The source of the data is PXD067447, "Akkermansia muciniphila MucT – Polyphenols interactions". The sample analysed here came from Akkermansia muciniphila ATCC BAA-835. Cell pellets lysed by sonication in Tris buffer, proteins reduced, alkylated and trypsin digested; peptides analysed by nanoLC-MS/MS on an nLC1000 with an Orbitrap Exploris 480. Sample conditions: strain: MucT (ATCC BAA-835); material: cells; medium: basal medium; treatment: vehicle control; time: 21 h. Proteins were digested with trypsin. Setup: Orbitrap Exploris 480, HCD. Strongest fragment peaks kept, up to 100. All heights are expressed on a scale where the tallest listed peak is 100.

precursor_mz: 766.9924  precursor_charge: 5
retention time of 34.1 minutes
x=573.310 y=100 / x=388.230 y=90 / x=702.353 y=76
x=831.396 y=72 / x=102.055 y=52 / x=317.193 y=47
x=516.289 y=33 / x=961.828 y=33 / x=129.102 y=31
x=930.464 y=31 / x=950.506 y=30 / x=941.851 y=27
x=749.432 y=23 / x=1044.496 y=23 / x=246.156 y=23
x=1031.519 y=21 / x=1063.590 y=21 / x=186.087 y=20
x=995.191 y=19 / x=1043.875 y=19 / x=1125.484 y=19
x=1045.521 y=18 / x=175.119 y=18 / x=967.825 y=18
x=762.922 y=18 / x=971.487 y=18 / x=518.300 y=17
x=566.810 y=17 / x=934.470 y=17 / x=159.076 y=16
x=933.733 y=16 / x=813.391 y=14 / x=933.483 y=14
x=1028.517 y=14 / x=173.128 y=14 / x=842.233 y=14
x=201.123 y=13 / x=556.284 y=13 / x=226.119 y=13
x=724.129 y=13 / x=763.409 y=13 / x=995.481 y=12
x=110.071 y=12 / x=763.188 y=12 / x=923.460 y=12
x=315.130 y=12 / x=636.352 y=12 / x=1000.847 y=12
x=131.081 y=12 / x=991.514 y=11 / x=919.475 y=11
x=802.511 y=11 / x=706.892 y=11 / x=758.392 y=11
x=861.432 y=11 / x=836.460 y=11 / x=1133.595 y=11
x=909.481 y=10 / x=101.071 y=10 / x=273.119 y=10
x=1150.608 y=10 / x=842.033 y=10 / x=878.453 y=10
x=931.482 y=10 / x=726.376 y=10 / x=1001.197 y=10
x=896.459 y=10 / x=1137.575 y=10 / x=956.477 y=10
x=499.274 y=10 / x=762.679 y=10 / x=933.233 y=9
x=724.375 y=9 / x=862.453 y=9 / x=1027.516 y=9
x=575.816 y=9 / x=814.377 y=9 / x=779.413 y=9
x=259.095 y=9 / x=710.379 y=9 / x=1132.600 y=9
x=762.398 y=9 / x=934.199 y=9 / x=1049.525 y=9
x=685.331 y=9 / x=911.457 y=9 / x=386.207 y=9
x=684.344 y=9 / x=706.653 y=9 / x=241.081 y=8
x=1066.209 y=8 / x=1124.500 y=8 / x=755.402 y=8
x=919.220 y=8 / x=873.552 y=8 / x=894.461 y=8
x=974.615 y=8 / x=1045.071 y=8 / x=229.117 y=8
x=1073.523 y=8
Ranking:
  TGNLLHLSGGISVNGDDKYFGKVGQELTVEEGQAAAR	95%
Monoisotopic mass: 3829.9235 Da
Intensity explained: 61%
Backbone bonds with an ion: 24 of 36
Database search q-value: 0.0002
Protein: Endoribonuclease L-PSP (Amuc_1705, B2UMG7)
Organism: Akkermansia muciniphila
Ions assigned: 175.119 y1, 246.156 y2, 317.193 y3, 388.230 y4, 516.289 y5, 573.310 y6, 702.353 y7, 831.396 y8, 930.464 y9, 1031.519 y10, 861.432 y24^3, 923.460 y26^3, 159.076 b2, 273.119 b3, 386.207 b4, 636.352 b6, 749.432 b7, 836.460 b8, 950.506 b10, 1063.590 b11, 1150.608 b12, 575.816 b12^2, 971.487 b19^2, 1073.523 b21^2, 1137.575 b22^2, 896.459 b26^3, 967.825 b28^3, 1000.847 b29^3, 1043.875 b30^3, 556.284 y6-NH3, 684.344 y7-H2O, 685.331 y7-NH3, 813.391 y8-H2O, 814.377 y8-NH3, 933.483 b10-NH3, 1132.600 b12-H2O, 1133.595 b12-NH3, 566.810 b12-H2O^2, 131.081 a2, 173.128 int(LS-CO), 186.087 int(GQ), 201.123 int(LS), 229.117 int(VE), 315.130 int(GQE), 101.071 Imm-Q, 102.055 Imm-E, 110.071 Imm-H